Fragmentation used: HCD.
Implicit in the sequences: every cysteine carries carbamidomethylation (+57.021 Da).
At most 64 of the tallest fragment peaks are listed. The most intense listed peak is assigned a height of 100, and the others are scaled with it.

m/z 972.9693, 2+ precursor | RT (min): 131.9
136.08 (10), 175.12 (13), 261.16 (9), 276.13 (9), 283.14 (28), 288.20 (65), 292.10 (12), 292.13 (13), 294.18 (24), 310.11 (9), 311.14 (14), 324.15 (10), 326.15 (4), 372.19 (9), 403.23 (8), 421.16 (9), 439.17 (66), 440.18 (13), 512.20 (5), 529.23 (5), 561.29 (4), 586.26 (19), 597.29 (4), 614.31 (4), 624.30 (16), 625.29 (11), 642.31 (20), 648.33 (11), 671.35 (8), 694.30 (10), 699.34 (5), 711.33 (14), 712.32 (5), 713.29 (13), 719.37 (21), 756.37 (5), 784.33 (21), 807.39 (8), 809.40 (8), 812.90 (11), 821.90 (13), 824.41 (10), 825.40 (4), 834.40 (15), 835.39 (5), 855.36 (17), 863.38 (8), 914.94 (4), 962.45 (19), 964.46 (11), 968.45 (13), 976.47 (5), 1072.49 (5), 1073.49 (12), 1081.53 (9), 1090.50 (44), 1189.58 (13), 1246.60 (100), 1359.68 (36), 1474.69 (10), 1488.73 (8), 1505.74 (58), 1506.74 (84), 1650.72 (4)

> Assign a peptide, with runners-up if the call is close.
1. FYQFLGVQQDASSADIR	probable

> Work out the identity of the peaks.
imm(Y) 136.08; y1 175.12; internal-FL 261.16; internal-QF 276.13; a2 283.14; y2 288.20; internal-YQ 292.13; b2 311.14; y3 403.23; b4 586.26; y6 648.33; a5 671.35; b5 699.34; y7 719.37; b6 756.37; y15-NH3++ 809.40; y8 834.40; y9 962.45; precursor-NH3++ 964.46; y10-H2O 1072.49; y10-NH3 1073.49; y10 1090.50; y11 1189.58; y12 1246.60; y13 1359.68; y14-H2O 1488.73; y14 1506.74

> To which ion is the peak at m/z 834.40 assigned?
m/z 834.40, ion y8, the last 8 residues (DASSADIR), charge 1+.

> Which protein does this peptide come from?
DnaJ homolog subfamily C member 1 (DNAJC1, Q96KC8), residues 66 to 82.